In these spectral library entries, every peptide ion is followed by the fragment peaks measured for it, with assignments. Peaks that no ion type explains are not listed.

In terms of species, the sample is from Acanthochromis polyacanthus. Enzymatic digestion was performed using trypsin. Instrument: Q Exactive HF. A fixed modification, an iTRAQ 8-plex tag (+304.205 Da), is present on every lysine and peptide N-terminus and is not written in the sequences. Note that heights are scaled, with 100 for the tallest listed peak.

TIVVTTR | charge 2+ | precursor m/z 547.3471
112.087 | 21 [R-NH3 immonium] / 157.110 | 5 [y1-H2O] / 158.093 | 18 [y1-NH3] /
175.119 | 100 [y1] / 259.138 | 14 [y2-NH3] / 305.211 | 8 [tag ion] /
360.188 | 20 [y3-NH3] / 377.212 | 5 [y3] / 406.259 | 9 [b1] /
476.280 | 7 [y4] / 519.342 | 18 [b2] / 575.351 | 26 [y5] /
618.410 | 25 [b3] / 688.431 | 42 [y6]
Estimated probability: 98%

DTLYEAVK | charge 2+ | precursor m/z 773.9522
136.076 | 11 [Y immonium] / 305.210 | 30 [tag ion] / 364.152 | 5 [int. YEA] /
420.238 | 100 [b1] / 451.316 | 85 [y1] / 493.291 | 5 [a2] /
503.278 | 11 [b2-H2O] / 521.286 | 31 [b2] / 550.384 | 19 [y2] /
606.376 | 10 [a3] / 616.357 | 11 [b3-H2O] / 621.422 | 21 [y3] /
634.369 | 42 [b3] / 750.471 | 10 [y4] / 769.436 | 9 [a4] /
797.434 | 25 [b4] / 898.478 | 5 [a5] / 913.530 | 15 [y5] /
926.475 | 34 [b5] / 979.505 | 5 [b6-H2O] / 997.513 | 39 [b6] /
1026.610 | 6 [y6] / 1068.585 | 3 [a7] / 1078.566 | 4 [b7-H2O] /
1096.579 | 27 [b7] / 1127.660 | 14 [y7]
Estimated probability: 99%

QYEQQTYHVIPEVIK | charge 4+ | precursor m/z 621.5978
101.071 | 9 [Q immonium] / 102.055 | 6 [E immonium] / 110.071 | 56 [H immonium] /
136.076 | 27 [Y immonium] / 305.210 | 18 [tag ion] / 326.171 | 6 [int. PEV] /
433.266 | 11 [b1] / 451.316 | 100 [y1] / 564.401 | 21 [y2] /
596.330 | 5 [b2] / 663.470 | 5 [y3] / 691.834 | 9 [b8++] /
725.372 | 6 [b3] / 741.370 | 3 [b9++] / 797.915 | 2 [b10++] /
1064.531 | 2 [b6-H2O] / 1082.552 | 5 [b6] / 1245.599 | 9 [b7]
Estimated probability: 99%

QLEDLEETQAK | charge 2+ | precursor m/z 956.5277
101.072 | 4 [Q immonium] / 102.055 | 6 [E immonium] / 305.210 | 35 [tag ion] /
405.273 | 12 [a1] / 433.269 | 100 [b1] / 451.316 | 59 [y1] /
518.355 | 8 [a2] / 522.353 | 26 [y2] / 546.353 | 25 [b2] /
647.401 | 6 [a3] / 675.395 | 23 [b3] / 751.459 | 16 [y4] /
790.423 | 52 [b4] / 880.496 | 11 [y5] / 903.507 | 21 [b5] /
948.017 | 3 [p-NH3++] / 1009.547 | 9 [y6] / 1032.550 | 23 [b6] /
1122.639 | 14 [y7] / 1161.600 | 19 [b7] / 1237.648 | 9 [y8] /
1244.626 | 9 [b8-H2O] / 1245.601 | 5 [b8-NH3] / 1262.634 | 8 [b8] /
1390.695 | 9 [b9] / 1479.781 | 13 [y10]
Estimated probability: 99%